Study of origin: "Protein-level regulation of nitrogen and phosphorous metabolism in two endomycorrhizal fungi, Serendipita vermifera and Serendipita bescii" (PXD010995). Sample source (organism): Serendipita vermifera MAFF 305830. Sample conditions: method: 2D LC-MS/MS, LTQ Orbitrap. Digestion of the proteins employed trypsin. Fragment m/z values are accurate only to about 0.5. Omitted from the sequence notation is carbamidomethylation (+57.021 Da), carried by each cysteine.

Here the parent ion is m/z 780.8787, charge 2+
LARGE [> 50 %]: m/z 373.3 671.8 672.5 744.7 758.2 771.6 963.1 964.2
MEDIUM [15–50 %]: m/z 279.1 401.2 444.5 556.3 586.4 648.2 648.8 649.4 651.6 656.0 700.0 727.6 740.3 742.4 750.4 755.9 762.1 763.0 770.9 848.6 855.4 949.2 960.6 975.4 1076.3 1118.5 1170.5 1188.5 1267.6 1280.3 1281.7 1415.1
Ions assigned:
373.3: y3
444.5: y4
586.4: y6
771.6: p-H2O 2+
848.6: y8
975.4: b9
1076.3: y10
1170.5: b12-H2O
1188.5: b12
1267.6: b13-H2O
Proposed peptide: VGAEQIDFDAAAPEK
Posterior probability: 99%
Matched intensity: 26%
Bonds covered: 5 of 14
Protein match: Guanine nucleotide-binding protein subunit beta-like protein (M408DRAFT_331939, A0A0C3AHS6)
Location: 273-287
Measured neutral mass: 1559.743 Da
Stretches of unproven order: V1-Q5, I6-D7, F8-D9, P13-K15